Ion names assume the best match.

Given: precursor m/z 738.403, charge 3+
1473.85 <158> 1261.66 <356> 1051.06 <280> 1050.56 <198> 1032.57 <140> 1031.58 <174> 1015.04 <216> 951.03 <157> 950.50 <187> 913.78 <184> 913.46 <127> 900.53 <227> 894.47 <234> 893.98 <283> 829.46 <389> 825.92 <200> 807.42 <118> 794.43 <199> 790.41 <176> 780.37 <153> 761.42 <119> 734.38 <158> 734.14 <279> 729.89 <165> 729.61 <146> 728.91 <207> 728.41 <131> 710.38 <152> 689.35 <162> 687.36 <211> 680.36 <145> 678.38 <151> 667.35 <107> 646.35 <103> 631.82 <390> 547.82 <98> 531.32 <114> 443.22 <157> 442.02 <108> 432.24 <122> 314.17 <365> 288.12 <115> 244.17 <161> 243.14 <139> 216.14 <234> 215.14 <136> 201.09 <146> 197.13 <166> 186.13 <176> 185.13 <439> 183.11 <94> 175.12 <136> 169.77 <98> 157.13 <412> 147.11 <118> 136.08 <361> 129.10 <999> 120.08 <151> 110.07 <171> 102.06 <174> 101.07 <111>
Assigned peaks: {"147.11": "y1", "432.24": "y4", "531.32": "y5", "678.38": "y6", "829.46": "y15 2+", "893.98": "y16 2+", "950.50": "y17 2+", "1015.04": "y18 2+", "1050.56": "y19 2+", "185.13": "b2", "314.17": "b3", "129.10": "y1-H2O", "728.41": "y13-NH3 2+", "157.13": "a2", "443.22": "internal-AELE", "102.06": "imm(E)", "120.08": "imm(F)", "728.91": "y13-NH3 2+ 13C", "1051.06": "y19 2+ 13C"}
Ranking:
1. IAELEANPENVNKLFVDVAK, probability 0.90
Modified residues: none; Molecular formula: C99H161N25O32; Theoretical neutral mass: 2212.1739 Da; Share of listed intensity explained: 41%; Bonds covered: 9 of 19; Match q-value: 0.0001; Protein: Metallo-dependent phosphatase-like (DEACI_1277, A0A8S0WMK1); Residues: 92-111; Protein's organism: Acididesulfobacillus acetoxydans; Neutral mass: 2212.187 Da

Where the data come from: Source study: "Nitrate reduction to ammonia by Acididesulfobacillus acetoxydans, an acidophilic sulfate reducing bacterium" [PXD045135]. The sample was prepared from Acididesulfobacillus acetoxydans. Sample details: strain: DSM 29876; material: cells; medium: anoxic basal medium with glycerol and yeast extract; time: mid-exponential phase; treatment: sulfate as electron acceptor (20 mM sulfate). Cleavage enzyme: trypsin. Mass spectrometer Orbitrap Exploris 480, fragmentation HCD.